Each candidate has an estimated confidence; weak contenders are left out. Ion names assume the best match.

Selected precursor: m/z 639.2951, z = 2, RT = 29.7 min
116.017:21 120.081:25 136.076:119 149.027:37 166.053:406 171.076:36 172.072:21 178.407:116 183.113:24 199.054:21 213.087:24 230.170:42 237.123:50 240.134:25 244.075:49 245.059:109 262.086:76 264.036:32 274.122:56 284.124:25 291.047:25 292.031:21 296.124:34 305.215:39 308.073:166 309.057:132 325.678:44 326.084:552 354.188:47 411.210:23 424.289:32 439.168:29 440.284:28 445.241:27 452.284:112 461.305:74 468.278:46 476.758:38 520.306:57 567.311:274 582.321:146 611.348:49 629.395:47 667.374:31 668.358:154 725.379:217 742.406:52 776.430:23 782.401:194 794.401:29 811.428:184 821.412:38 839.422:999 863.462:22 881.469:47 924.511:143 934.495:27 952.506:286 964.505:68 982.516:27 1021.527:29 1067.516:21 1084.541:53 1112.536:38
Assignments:
- 166.053: y(1) +M(+15.99)
- 326.084: y(2) +C(+57.02)
- 439.168: y(3) +L
- 452.284: b(1) +(+304.21)-F
- 567.311: b(2) +D
- 668.358: b(3) +T
- 725.379: b(4) +G
- 839.422: b(5) +N
- 952.506: b(6) +L
- 1112.536: b(7) +C(+57.02)
- 262.086: y(2)-CH4SO
- 308.073: y(2)-H2O
- 821.412: b(5)-H2O
- 934.495: b(6)-H2O
- 424.289: a(1)
- 811.428: a(5)
- 924.511: a(6)
- 1084.541: a(7)
- 172.072: int GN
- 274.122: int LC(+57.02)
- 120.081: immonium F
- 305.215: intact tag
Peptide matches: {"(+304.21)-FDTGNLC(+57.02)M(+15.99)": "firm"}
PTMs: a TMTpro tag on the N-terminus, carbamidomethylation on C7 and oxidation on M8 | Formula: C47[13C]7H85N11[15N]2O18S2 | Share of listed intensity explained: 65% | Backbone bonds with an ion: 7 of 7 | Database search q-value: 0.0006 | Neutral mass: 1276.576 Da | Order taken from the database: none

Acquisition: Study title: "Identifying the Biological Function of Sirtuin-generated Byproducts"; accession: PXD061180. Biological source: Homo sapiens. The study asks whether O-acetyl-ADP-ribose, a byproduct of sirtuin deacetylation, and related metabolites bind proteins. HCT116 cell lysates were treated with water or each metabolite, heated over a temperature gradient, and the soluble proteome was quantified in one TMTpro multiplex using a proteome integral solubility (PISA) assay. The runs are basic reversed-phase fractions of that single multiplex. Experimental condition: strain: HCT116; material: cell lysate; extract: soluble fraction after 48-58 °C heat gradient; multiplexed treatments: water control, O-acetyl-ADP-ribose, ADP-ribose, nicotinamide, NAD, AMP (1 mM each). For digestion, trypsin was used. Spectra were recorded on Orbitrap Fusion Lumos using HCD fragmentation.